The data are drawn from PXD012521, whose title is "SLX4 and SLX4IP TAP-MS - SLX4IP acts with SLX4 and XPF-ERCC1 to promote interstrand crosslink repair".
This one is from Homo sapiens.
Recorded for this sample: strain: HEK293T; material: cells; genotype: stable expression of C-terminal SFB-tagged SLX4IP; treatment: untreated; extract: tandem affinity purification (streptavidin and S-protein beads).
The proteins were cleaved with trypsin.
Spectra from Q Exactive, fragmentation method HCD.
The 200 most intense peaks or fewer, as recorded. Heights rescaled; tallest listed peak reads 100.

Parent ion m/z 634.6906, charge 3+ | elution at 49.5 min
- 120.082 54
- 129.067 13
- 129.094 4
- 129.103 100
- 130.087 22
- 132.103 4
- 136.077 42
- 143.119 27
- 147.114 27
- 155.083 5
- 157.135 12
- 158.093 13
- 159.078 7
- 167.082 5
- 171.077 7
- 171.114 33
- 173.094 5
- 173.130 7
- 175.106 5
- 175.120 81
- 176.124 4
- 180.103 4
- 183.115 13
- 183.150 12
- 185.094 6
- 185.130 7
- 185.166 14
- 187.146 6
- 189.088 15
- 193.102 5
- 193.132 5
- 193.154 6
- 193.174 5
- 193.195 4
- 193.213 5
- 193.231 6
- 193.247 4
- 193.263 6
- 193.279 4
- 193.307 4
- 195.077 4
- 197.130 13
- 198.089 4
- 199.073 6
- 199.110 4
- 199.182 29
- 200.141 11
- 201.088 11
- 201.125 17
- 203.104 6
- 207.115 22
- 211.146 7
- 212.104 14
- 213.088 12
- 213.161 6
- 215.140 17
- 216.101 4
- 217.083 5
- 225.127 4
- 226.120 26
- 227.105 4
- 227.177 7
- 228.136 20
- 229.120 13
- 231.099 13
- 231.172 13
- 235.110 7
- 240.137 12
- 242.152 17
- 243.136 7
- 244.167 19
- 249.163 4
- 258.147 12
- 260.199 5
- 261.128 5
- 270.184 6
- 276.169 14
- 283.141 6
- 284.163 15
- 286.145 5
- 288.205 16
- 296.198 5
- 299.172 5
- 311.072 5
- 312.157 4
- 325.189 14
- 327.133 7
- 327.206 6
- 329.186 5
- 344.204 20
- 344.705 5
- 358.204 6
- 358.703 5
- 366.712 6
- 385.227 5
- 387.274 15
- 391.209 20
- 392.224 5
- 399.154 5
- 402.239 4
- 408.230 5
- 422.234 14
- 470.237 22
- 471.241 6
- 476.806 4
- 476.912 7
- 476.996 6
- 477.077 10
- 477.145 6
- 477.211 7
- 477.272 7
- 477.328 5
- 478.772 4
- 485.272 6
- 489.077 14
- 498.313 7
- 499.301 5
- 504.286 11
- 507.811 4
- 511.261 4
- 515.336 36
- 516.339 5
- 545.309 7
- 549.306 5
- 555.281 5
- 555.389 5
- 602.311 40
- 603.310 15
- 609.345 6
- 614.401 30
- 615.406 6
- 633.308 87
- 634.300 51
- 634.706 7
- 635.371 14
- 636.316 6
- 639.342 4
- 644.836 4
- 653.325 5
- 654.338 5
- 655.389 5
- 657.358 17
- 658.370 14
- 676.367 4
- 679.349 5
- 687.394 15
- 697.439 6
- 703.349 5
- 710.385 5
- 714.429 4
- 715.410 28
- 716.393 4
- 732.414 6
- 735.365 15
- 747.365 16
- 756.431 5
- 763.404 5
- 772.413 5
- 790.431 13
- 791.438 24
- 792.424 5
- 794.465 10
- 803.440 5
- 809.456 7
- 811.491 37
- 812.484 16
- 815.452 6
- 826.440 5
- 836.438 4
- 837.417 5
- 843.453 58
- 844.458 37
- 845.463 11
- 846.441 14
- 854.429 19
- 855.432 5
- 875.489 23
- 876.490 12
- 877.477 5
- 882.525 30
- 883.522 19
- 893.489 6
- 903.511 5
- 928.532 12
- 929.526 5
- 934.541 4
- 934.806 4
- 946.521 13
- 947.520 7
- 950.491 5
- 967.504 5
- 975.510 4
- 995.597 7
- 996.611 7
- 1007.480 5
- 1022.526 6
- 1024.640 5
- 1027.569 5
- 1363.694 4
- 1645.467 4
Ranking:
  SFRPNLQLANM(ox)VQVIR - 99%
Modified residues: oxidation on M11
Elemental formula: C83H140N26O23S
Intensity explained: 28%
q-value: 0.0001
Source protein: E3 ubiquitin-protein ligase TRIM41 (TRIM41, Q8WV44)
Protein positions: 194-209
Protein's organism: Homo sapiens
Stretches of unproven order: S1-F2, P4-N5, N10-M11
Peaks accounted for:
- 175.120: y1
- 843.453: b7
- 120.082: F immonium
- 602.311: b5
- 844.458: b7+i
- 515.336: y4
- 882.525: y8-CH4SO
- 614.401: y5
- 875.489: y7
- 207.115: a2
- 391.209: b3
- 883.522: y8-CH4SO+i
- 288.205: y2
- 603.310: b5+i
- 387.274: y3
- 325.189: int. PNL
- 422.234: b7²⁺
- 946.521: y8
- 158.093: y1-NH3
- 876.490: y7+i
- 845.463: b7+2i
- 235.110: b2
- 947.520: y8+i
- 498.313: y4-NH3
- 697.439: y6-CH4SO
- 358.204: b6²⁺
- 615.406: y5+i
- 327.206: int. VQV
- 636.316: b11-NH3²⁺
- 516.339: y4+i
- 756.431: y13²⁺
- 358.703: b6²⁺+i
- 1027.569: b9
- 299.172: int. LAN
- 176.124: y1+i
- 478.772: b8²⁺
- 644.836: b11²⁺